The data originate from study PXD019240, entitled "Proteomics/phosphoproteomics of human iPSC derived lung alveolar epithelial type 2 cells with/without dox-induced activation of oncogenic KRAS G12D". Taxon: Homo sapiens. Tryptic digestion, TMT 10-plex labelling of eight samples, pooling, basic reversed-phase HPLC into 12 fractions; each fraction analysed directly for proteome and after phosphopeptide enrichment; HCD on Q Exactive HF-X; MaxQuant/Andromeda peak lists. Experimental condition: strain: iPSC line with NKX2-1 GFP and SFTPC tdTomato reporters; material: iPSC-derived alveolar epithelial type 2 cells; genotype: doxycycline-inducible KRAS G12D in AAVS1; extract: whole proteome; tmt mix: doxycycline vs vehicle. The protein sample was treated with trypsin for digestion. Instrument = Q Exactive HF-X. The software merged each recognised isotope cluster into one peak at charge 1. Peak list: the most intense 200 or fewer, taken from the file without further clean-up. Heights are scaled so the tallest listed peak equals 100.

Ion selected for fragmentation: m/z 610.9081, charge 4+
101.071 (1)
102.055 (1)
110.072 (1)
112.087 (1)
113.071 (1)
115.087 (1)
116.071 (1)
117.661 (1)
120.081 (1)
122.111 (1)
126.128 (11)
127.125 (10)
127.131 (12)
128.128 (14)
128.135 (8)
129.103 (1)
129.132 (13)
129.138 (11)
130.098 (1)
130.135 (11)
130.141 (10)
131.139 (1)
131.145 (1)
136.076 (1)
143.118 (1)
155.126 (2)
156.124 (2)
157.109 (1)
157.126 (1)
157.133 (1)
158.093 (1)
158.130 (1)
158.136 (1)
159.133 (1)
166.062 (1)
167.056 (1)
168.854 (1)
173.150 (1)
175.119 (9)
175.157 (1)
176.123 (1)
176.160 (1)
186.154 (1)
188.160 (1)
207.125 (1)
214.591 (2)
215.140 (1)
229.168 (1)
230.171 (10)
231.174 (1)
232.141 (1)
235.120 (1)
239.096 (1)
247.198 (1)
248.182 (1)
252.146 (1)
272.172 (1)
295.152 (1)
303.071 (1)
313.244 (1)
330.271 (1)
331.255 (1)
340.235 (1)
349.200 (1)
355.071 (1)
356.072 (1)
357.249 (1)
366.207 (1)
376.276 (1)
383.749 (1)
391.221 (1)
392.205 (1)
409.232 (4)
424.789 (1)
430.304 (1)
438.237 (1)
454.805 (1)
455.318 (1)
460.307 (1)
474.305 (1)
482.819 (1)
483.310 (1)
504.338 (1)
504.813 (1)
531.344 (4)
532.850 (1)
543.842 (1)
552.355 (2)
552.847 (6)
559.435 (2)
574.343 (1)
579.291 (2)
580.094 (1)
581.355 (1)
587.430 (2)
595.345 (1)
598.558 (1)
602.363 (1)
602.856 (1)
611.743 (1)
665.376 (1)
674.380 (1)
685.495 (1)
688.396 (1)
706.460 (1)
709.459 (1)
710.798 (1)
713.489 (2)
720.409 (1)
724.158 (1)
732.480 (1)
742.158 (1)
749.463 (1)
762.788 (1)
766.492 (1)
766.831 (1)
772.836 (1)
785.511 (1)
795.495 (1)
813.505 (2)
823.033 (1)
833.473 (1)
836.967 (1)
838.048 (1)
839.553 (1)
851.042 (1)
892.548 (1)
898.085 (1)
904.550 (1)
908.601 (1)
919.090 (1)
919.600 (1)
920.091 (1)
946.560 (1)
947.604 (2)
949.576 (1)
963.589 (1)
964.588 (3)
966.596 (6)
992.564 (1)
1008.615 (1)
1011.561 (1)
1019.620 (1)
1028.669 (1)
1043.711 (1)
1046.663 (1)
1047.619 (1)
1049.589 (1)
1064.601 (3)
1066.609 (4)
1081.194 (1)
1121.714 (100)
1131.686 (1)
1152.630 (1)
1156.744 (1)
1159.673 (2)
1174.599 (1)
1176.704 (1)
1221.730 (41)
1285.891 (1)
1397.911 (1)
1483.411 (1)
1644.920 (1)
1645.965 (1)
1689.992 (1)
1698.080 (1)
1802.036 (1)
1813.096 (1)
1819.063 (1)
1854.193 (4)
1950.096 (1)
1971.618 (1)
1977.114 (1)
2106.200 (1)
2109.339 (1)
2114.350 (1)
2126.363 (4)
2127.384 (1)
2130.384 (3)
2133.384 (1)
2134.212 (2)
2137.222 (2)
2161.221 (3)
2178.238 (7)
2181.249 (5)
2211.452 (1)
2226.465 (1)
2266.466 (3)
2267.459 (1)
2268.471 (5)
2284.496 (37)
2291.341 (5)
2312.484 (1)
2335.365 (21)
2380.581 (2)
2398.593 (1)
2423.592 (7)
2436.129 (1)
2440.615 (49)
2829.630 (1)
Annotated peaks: y1 at 175.119, y2 at 272.172, y5 at 1043.711, y10 at 1854.193, b1 at 587.430, b6 at 1397.911, y1-18 at 157.109, y1-17 at 158.093, y10-17(2+) at 919.090, b8-17(2+) at 898.085, a1 at 559.435, prec at 2440.615, Imm-E at 102.055, Imm-R-17 at 112.087, cleaved tag at 230.171, tag reporter at 126.128, tag reporter at 127.125, tag reporter at 127.131, tag reporter at 128.128, tag reporter at 128.135, tag reporter at 129.132, tag reporter at 129.138, tag reporter at 130.135, tag reporter at 130.141, tag reporter at 131.139, tag reporter at 131.145, y1+i at 176.123, cleaved tag+i at 231.174
Call: (+229.16)-K(+229.16)PLNK(+229.16)EGK(+229.16)K(+229.16)PR - highly likely, 90%
PTMs: a TMT 6/10/11-plex tag on the N-terminus, a TMT 6/10/11-plex tag on K1, a TMT 6/10/11-plex tag on K5, a TMT 6/10/11-plex tag on K8 and a TMT 6/10/11-plex tag on K9
Formula: C97[13C]20H203N24[15N]5O25
Monoisotopic mass: 2439.6028 Da
Intensity explained: 34%
Backbone bonds with an ion: 4 of 10
Protein match: Small ribosomal subunit protein eS6 (RPS6, P62753)
Protein positions: 160-170
Order taken from the database: P2-E6, G7-K9